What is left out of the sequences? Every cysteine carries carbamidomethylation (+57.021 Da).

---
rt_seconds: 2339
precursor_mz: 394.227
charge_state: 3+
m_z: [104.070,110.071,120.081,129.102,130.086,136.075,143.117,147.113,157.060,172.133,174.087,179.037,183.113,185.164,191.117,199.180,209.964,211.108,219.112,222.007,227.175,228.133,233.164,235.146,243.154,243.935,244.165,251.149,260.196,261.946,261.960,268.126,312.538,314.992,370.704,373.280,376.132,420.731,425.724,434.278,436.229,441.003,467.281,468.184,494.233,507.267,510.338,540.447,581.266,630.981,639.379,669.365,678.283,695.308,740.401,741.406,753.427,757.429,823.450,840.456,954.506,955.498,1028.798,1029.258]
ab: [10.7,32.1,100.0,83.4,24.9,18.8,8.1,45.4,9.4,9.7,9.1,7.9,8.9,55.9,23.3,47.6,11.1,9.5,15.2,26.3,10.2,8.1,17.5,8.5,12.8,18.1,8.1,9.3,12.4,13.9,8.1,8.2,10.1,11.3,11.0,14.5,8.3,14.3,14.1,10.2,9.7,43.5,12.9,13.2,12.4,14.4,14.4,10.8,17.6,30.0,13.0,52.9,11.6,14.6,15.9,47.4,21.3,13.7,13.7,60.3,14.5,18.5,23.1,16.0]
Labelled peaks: y1 +K 147.113, y2 +L 260.196, y3 +L 373.280, y4 +H 510.338, y5 +E 639.379, y6 +N 753.427, y7 +S 840.456, y7(2+) 420.731, y8 +N 954.506, b2 +IL 227.175, y1-18 129.102, y1-17 130.086, a2 199.180, int(SNEH) 468.184, int(NEHL) 494.233, imm. H 110.071
Rank 1: ILNSNEHLLK
Confidence: 99%
Modified residues: none
Theoretical neutral mass: 1179.6612 Da
Explained intensity: 33%
Organism: Homo sapiens

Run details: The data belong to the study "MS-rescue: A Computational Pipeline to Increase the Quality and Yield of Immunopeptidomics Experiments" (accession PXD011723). Sample from Homo sapiens. Prep note: protease digestion skipped. Instrument of acquisition: Orbitrap Fusion Lumos.